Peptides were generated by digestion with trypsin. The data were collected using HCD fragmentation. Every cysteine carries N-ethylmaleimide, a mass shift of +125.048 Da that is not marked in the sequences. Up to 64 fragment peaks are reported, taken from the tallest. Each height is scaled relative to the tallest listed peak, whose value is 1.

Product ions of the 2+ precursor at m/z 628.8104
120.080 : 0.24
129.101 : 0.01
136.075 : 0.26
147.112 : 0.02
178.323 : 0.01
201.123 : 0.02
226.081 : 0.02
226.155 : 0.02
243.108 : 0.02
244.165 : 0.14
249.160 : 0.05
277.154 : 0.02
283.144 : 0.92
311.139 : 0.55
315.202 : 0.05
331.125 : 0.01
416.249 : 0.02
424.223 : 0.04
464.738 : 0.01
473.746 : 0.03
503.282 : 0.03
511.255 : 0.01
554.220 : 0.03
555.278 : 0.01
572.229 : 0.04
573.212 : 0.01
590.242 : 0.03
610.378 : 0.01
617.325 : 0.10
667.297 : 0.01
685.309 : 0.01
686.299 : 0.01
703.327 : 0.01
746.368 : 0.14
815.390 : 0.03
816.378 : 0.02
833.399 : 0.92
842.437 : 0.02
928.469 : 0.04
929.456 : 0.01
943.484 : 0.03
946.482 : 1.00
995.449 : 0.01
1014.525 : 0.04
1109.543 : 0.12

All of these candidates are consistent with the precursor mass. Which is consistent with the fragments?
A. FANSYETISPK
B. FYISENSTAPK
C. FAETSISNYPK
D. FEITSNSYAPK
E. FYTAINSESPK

The answer is B.

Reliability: 0.99
Ions assigned:
120.080,immonium F
129.101,y1-H2O
136.075,immonium Y
147.112,y1
201.123,IS internal
226.155,y2-H2O
244.165,y2
249.160,YI-CO internal
277.154,YI internal
283.144,a2
311.139,b2
315.202,y3
331.125,SEN internal
416.249,y4
424.223,b3
464.738,y9-H2O²⁺
473.746,y9²⁺
503.282,y5
511.255,b4
555.278,y10²⁺
617.325,y6
746.368,y7
815.390,y8-H2O
816.378,y8-NH3
833.399,y8
928.469,y9-H2O
929.456,y9-NH3
946.482,y9
995.449,b9-H2O
1109.543,y10